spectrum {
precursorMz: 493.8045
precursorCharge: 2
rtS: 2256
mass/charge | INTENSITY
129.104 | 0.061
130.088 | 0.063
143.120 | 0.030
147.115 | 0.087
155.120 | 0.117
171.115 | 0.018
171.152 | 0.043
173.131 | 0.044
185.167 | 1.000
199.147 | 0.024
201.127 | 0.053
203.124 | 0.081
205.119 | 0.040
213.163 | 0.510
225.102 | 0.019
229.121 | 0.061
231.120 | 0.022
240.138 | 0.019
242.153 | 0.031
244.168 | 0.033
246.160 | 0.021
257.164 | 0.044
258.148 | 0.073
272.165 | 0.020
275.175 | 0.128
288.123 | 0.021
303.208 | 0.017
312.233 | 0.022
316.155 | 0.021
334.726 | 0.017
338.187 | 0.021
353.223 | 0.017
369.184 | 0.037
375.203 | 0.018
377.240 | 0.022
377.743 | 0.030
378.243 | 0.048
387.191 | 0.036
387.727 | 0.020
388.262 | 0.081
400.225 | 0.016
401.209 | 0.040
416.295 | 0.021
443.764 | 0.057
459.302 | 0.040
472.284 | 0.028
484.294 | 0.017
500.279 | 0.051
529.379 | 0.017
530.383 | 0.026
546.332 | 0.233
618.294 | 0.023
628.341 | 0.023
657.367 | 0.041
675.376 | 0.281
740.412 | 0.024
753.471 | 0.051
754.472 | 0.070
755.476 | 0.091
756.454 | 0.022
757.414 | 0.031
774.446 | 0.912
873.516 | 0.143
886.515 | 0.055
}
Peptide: IVVESALQK
Assignment confidence: very high
Close rivals: n/a
Modified residues: none
Calculated monoisotopic mass: 985.5808 Da
Precursor error: +13.8 ppm
Backbone bonds with an ion: 8 of 8
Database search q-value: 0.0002
Protein: Large ribosomal subunit protein bL17 (rplQ, A0AAW9KBA1)
Location: 80-88
Protein's organism: Carnobacterium maltaromaticum
Precursor neutral mass: 985.594 Da
Fragment annotation: 129.104 y(1)-H2O+, 130.088 y(1)-NH3+, 147.115 y(1)+, 171.152 internal VV-CO, 185.167 a(2)+, 199.147 internal VV, 201.127 internal VE-CO, 213.163 b(2)+, 229.121 internal VE, 242.153 internal LQ, 257.164 y(2)-H2O+, 258.148 y(2)-NH3+, 272.165 internal SAL, 275.175 y(2)+, 288.123 internal ESA, 312.233 b(3)+, 316.155 internal VES, 387.191 internal VESA, 387.727 y(7)++, 388.262 y(3)+, 400.225 internal SALQ, 401.209 internal ESAL, 459.302 y(4)+, 546.332 y(5)+, 657.367 y(6)-H2O+, 675.376 y(6)+, 757.414 y(7)-NH3+, 774.446 y(7)+, 873.516 y(8)+
Likely interfering peptide: VMSHLLGVK/2 at m/z 492.30, with 231.120 b(2)+, 303.208 y(3)+, 416.295 y(4)+, 529.379 y(5)+, 753.471 y(7)+

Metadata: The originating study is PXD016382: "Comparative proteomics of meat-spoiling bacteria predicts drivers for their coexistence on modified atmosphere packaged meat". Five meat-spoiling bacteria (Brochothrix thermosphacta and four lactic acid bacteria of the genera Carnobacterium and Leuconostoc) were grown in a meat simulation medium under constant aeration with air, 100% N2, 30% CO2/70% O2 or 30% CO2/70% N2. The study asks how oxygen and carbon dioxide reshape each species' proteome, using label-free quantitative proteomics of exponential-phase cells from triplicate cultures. Sample conditions: material: bacterial cells; medium: meat simulation medium; time: exponential growth phase. Proteins were digested with trypsin. Instrument used: Q Exactive HF-X. Fragmentation used: HCD.